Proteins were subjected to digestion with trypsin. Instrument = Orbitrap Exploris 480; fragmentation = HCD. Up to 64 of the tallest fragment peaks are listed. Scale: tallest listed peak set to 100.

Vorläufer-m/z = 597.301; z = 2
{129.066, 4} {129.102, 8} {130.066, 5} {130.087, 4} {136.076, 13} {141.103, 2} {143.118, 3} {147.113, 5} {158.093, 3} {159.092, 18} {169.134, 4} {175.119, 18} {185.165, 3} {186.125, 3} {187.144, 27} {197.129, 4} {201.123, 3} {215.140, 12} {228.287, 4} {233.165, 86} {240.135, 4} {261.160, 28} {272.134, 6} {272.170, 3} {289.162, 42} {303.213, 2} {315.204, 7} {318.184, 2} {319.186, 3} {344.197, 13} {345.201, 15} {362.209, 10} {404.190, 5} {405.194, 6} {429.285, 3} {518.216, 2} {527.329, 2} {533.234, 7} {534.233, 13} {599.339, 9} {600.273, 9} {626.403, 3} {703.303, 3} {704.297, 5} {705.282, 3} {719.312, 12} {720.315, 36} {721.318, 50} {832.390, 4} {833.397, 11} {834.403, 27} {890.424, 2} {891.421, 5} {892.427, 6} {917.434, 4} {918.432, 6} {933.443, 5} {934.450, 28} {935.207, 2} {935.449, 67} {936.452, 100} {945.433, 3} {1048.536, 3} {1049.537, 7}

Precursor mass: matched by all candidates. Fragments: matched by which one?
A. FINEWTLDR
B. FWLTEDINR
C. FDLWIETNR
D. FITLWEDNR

D, FITLWEDNR.

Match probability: 0.99
Identified fragments:
- 158.093: y1-NH3+
- 159.092: immonium W
- 175.119: y1+
- 233.165: a2+
- 261.160: b2+
- 272.134: y2-NH3+
- 289.162: y2+
- 344.197: b3-H2O+
- 362.209: b3+
- 404.190: y3+
- 533.234: y4+
- 719.312: y5+
- 832.390: y6+
- 933.443: y7+